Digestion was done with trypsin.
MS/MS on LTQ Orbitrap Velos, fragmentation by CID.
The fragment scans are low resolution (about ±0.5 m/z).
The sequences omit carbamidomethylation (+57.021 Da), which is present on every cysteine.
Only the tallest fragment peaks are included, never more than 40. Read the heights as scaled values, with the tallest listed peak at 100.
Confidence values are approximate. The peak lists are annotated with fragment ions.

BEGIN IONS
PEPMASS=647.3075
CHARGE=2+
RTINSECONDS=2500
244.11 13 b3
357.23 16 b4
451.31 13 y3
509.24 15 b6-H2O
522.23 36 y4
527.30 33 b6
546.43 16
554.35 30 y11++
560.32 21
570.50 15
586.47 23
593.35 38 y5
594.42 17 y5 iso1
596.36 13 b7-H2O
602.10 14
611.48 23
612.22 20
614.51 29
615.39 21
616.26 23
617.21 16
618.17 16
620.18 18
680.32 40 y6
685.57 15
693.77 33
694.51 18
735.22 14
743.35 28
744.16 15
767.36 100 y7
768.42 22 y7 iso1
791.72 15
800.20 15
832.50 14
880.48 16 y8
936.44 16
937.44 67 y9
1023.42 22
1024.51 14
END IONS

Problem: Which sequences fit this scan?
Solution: DAGLGLSSAAM(+15.99)ER (confidence 99%)

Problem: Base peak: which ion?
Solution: The m/z 767.36 peak is y7, meaning the last 7 residues (SSAAMER), charge 1+.